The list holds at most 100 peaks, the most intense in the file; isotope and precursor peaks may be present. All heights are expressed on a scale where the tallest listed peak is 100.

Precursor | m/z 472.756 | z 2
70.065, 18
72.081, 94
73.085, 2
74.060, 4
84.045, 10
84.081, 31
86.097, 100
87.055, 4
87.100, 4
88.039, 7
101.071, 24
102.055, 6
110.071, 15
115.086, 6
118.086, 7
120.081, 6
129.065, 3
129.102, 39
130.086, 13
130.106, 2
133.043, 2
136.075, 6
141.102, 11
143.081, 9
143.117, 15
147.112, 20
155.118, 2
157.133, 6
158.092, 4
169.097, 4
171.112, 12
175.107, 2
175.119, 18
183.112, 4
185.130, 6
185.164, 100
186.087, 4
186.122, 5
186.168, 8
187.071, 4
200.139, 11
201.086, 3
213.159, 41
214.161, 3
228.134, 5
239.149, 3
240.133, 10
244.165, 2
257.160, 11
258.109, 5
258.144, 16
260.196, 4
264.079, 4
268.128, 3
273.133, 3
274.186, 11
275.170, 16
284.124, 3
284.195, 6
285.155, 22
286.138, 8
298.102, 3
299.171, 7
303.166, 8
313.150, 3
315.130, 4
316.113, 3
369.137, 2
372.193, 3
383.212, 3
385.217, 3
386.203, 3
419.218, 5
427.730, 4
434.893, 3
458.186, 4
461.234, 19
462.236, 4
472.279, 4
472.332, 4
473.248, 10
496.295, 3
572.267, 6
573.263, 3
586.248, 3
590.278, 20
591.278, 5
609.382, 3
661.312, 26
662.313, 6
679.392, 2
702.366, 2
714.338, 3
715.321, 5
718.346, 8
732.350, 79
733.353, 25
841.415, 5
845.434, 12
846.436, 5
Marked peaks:
ion	m/z
y1 +K	147.11
y2 +Q	275.17
y4 +GE	461.23
y5 +E	590.28
y6 +A	661.31
y7 +A	732.35
y8 +I	845.43
b2 +VI	213.16
b3 +A	284.20
y1-18	129.10
y1-17	130.09
y2-18	257.16
y2-17	258.14
y3-18	386.20
y5-18	572.27
y7-18	714.34
y7-17	715.32
a2	185.16
int AA-28	115.09
int AA	143.08
int IA-28	157.13
int IA	185.13
int EG	187.07
int AE	201.09
int EQ	258.11
int EGE-18	298.10
int GEQ	315.13
int EGE	316.11
imm. V	72.08
imm. E-18	84.05
imm. K-17	84.08
imm. L/I	86.10
imm. Q	101.07
imm. E	102.06
imm. V 13C	73.09
imm. L/I 13C	87.10
y1-18 13C	130.11
a2 13C	186.17
b2 13C	214.16
y4 13C	462.24
y5 13C	591.28
y6 13C	662.31
y7 13C	733.35
y8 13C	846.44
Matches:
  VIAAEGEQK - 0.70
  VLAAEGEQK - 0.30

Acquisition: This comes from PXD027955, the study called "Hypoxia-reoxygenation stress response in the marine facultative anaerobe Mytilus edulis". Sample: Mytilus edulis. Recorded for this sample: material: digestive gland mitochondria; extract: phosphoprotein enrichment; treatment: hypoxia-reoxygenation (10 min anoxia, 15 min reoxygenation). Enzymatic digestion was performed using trypsin. Instrument | Q Exactive.